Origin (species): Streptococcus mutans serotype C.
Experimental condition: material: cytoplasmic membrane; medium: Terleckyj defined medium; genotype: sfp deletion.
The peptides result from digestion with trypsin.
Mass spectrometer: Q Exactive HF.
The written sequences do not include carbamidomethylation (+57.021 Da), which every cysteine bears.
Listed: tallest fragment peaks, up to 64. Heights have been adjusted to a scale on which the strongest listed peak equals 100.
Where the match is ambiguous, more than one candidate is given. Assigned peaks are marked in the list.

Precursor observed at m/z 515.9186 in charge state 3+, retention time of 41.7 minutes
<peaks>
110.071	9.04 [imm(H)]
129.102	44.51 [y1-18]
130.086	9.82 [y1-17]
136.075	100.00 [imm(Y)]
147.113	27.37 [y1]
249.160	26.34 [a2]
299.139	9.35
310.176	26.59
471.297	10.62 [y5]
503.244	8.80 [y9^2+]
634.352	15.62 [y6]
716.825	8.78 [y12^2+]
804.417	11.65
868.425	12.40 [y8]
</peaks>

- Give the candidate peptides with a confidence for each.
  1) IYYTHSM[Oxidation]YPGGLK, probability 99%